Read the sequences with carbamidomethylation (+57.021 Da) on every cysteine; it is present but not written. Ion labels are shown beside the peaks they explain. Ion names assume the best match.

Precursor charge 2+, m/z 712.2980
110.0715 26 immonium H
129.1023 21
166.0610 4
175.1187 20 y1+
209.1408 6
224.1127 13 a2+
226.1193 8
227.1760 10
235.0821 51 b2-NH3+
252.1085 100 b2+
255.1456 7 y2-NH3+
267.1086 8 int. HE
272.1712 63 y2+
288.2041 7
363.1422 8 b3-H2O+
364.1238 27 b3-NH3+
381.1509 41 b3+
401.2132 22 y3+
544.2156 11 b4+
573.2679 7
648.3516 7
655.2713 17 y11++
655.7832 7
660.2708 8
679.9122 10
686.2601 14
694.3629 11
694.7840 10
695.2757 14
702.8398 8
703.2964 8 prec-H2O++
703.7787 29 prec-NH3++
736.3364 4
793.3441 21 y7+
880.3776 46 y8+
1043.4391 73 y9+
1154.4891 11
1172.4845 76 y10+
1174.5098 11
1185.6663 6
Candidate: NHEYSGYGDEPR (99%)
Modified residues: none
Precursor error: +1.0 ppm
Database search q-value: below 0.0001
Order taken from the database: G6-D9

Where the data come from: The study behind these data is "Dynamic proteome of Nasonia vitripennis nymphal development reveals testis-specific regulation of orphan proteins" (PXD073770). Sample organism: Nasonia vitripennis. Cleavage enzyme: trypsin. Instrument for these spectra: Q Exactive HF.